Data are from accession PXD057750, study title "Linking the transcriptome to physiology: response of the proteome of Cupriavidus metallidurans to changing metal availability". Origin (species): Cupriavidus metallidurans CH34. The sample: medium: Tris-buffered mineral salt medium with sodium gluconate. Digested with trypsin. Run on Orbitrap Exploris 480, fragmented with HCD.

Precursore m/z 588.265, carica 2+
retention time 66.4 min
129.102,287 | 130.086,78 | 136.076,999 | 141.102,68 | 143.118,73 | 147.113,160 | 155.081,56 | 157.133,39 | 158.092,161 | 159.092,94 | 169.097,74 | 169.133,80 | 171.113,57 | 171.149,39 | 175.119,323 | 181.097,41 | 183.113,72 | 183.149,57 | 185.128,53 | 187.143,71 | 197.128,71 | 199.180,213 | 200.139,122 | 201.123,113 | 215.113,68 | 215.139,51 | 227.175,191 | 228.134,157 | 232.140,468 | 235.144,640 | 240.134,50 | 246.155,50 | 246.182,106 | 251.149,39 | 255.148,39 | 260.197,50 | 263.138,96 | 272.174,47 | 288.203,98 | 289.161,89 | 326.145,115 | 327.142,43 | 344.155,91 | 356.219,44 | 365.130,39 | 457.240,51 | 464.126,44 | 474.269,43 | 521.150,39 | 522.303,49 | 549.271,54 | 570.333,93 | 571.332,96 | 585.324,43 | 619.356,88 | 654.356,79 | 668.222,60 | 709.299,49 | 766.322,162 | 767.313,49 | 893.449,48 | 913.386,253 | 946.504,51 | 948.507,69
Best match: YVFGC[Carbamidomethyl]GMDVK - firm, 99%
Elemental formula: C52H78N12O15S2; Bond coverage: 6 of 9; Protein match: Hypoxanthine phosphoribosyltransferase (hpt, Q1LIQ9); Species: Cupriavidus metallidurans; Order not fixed by the main ion series: Y1-V2, G6-D8
Annotation:
mz,ion
129.102,y1-H2O
130.086,y1-NH3
136.076,Imm-Y
147.113,y1
235.144,a2
246.182,y2
263.138,b2
365.130,FGC[Carbamidomethyl] internal
464.126,C[Carbamidomethyl]GMD internal
549.271,y5
709.299,y6
766.322,y7
913.386,y8